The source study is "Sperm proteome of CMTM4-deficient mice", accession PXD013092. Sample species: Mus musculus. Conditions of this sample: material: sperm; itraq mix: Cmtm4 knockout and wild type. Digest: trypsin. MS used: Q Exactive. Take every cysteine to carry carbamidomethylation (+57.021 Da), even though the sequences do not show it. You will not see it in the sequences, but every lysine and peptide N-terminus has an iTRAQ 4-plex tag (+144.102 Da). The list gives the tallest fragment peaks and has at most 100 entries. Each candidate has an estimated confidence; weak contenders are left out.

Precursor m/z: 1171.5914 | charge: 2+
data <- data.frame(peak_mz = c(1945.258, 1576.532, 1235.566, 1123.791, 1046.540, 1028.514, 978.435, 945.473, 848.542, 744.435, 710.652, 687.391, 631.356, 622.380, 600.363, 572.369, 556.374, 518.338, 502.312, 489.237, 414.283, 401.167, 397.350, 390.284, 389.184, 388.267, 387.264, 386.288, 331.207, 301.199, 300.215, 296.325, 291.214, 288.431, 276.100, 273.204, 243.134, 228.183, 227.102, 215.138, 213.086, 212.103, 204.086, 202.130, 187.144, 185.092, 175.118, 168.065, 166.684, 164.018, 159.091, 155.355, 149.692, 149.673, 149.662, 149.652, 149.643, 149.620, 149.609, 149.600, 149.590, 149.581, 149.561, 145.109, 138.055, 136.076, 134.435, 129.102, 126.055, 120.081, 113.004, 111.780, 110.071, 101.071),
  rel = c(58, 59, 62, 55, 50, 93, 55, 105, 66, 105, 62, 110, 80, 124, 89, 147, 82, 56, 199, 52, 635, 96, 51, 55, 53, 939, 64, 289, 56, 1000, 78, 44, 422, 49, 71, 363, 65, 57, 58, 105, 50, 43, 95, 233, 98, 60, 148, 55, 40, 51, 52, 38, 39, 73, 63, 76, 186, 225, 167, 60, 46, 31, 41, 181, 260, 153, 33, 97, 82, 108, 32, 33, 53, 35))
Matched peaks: 301.199 [b(2)], 388.267 [y(2)], 414.283 [b(3)], 291.214 [y(1)], 273.204 [a(2)], 386.288 [a(3)], 202.130 [b(1)], 502.312 [y(3)], 145.109 [whole tag], 136.076 [imm(Y)], 572.369 [a(4)], 687.391 [b(5)], 744.435 [y(5)], 945.473 [b(7)], 215.138 [int(TL)], 187.144 [int(TL-CO)], 1028.514 [b(8)-H2O], 600.363 [b(4)], 631.356 [y(4)], 243.134 [int(LE)], 159.091 [imm(W)], 1046.540 [b(8)], 212.103 [int(NP)]
Peptide call: GVIWSEETLM[+15.9949]EYLENPK - 99%
Modifications: oxidation on M10 | Chemical formula: C100[13C]6H164N22[15N]2O33S | Calculated mass: 2341.1755 Da | Mass error: -3.1 ppm | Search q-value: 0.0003 | From protein: Cytochrome c, testis-specific (Cyct, P00015) | Residues: 57-73 | Taxon: Mus musculus | Observed mass: 2341.168 Da | Residues the ladder does not order: L9-Y12